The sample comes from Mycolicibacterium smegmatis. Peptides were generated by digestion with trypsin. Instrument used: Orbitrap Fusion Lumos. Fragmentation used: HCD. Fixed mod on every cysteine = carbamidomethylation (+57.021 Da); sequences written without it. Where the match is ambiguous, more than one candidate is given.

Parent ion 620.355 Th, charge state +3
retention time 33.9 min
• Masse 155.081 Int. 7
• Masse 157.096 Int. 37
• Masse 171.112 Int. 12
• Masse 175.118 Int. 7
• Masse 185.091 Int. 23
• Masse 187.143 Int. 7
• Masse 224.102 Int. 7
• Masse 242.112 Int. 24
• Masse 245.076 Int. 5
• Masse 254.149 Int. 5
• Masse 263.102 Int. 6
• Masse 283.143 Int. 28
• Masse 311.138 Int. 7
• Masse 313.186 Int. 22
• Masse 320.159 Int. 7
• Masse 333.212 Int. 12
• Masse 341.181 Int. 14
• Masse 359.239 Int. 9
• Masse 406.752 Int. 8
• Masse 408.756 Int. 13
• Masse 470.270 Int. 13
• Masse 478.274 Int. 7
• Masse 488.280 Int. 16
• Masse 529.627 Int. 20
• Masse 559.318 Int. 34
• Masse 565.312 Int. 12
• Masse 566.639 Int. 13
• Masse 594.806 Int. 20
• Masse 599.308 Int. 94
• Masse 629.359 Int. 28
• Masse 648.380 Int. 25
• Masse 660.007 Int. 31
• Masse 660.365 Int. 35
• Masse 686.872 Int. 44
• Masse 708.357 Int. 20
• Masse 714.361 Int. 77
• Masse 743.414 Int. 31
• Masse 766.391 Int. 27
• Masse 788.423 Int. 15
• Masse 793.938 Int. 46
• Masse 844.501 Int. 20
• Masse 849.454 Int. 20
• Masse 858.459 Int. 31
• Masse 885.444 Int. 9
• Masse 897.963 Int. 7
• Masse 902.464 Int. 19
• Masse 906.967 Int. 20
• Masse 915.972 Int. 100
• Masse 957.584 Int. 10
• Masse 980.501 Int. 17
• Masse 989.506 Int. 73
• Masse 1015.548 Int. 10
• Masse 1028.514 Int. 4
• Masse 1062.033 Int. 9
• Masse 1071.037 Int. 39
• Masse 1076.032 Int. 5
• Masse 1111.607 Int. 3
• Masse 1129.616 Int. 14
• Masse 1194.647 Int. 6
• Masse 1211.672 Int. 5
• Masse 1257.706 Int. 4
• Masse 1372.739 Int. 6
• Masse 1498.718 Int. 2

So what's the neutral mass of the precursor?
1858.043 Da; that is (m/z − 1.00728) times 3.

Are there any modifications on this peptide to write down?
Nope.

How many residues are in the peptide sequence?
17 residues.

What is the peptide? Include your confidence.
VAVLHQPVLNQTAEAIR
How sure: 99%

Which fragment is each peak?
171.112 -> b2, 175.118 -> y1, 359.239 -> y3, 470.270 -> y4-H2O, 488.280 -> y4, 559.318 -> y5, 648.380 -> b6, 660.365 -> y6, 788.423 -> y7, 844.501 -> b8, 885.444 -> y8-NH3, 902.464 -> y8, 957.584 -> b9, 1015.548 -> y9, 1194.647 -> y11-NH3, 1211.672 -> y11
Looks chimeric with: SPGVYFDETIDKSTEKTLHSVK (4+), giving 185.091 -> b2, 242.112 -> b3, 333.212 -> y3, 341.181 -> b4, 1129.616 -> y10, 1257.706 -> y11, 1372.739 -> y12